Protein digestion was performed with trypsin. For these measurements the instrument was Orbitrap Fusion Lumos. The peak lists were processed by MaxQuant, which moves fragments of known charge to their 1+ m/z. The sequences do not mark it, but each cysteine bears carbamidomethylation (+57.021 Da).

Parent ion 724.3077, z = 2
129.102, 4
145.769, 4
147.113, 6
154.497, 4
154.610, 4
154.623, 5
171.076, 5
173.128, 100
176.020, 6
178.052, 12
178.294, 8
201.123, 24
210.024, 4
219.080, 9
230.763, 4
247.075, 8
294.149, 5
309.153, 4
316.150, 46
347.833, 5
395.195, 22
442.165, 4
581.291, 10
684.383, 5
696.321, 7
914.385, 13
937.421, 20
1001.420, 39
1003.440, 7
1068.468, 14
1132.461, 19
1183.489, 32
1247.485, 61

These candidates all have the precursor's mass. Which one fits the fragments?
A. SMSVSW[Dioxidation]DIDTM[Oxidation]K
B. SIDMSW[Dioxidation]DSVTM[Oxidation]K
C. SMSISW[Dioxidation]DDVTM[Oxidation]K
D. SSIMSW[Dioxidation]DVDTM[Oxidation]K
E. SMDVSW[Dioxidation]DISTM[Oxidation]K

SIDMSW[Dioxidation]DSVTM[Oxidation]K, choice B.

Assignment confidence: fairly high
Fragment ions:
173.128	a(2)
1247.485	y(10)
316.150	b(3)
1001.420	y(8)
1183.489	y(10)-CH4SO
201.123	b(2)
395.195	y(3)
937.421	y(8)-CH4SO
1132.461	y(9)
1068.468	y(9)-CH4SO
914.385	y(7)
581.291	y(5)
219.080	MS internal
247.075	DM internal
696.321	y(6)
147.113	y(1)
294.149	y(2)
129.102	y(1)-H2O